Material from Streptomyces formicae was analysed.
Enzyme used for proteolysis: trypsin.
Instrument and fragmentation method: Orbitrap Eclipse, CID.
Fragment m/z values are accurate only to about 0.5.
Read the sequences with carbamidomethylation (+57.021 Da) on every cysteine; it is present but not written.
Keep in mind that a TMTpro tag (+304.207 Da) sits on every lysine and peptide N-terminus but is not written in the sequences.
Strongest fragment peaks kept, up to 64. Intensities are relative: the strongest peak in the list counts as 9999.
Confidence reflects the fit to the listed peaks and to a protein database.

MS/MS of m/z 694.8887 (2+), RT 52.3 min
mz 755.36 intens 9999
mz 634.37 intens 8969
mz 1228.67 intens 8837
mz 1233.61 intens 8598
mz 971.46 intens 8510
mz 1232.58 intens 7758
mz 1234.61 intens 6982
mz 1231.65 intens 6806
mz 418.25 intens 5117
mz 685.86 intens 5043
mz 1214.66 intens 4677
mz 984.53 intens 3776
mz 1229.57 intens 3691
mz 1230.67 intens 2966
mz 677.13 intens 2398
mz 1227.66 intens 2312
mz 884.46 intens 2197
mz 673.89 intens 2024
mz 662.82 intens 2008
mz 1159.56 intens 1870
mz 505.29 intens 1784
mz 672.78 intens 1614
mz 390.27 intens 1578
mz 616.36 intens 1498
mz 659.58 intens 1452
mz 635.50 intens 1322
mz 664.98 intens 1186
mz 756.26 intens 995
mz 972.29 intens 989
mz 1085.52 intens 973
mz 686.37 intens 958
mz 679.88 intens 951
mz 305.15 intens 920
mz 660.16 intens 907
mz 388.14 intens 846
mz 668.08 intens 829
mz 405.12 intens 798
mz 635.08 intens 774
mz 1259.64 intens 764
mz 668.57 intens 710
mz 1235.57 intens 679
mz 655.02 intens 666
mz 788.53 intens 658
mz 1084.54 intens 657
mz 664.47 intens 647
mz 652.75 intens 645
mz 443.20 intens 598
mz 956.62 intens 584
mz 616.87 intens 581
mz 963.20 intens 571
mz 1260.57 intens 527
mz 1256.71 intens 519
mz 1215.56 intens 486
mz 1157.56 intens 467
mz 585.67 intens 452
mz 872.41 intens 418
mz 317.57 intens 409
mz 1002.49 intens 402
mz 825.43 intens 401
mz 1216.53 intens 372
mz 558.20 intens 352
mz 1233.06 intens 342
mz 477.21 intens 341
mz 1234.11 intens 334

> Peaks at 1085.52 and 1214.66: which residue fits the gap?
The separation is 129.14, consistent with glutamate (E) at residue mass 129.04.

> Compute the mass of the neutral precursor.
1387.763 Da, i.e. (m/z − 1.00728) × 2.

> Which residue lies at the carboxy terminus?
Arginine (R).

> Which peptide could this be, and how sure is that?
LSEGPPVTER
Estimated probability: 0.99

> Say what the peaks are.
405.12 [y_3]; 755.36 [y_7]; 884.46 [y_8]; 971.46 [y_9]; 418.25 [b_1]; 505.29 [b_2]; 634.37 [b_3]; 788.53 [b_5]; 984.53 [b_7]; 1085.52 [b_8]; 1214.66 [b_9]; 388.14 [y_3-NH3]; 616.36 [b_3-H2O]; 390.27 [a_1]; 956.62 [a_7]; 685.86 [p-H2O++]; 756.26 [y_7 isotope]; 972.29 [y_9 isotope]; 1215.56 [b_9 isotope]

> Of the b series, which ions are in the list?
b1, b2, b3, b5, b7, b8 and b9.

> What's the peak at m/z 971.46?
Peak at m/z 971.46, assigned y_9: the last 9 residues (SEGPPVTER), charge 1+.

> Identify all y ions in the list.
y3, y7, y8 and y9.

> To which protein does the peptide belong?
Mycothiol-dependent maleylpyruvate isomerase metal-binding domain-containing protein (KY5_0860, A0A291Q2Y7), residues 193 to 202.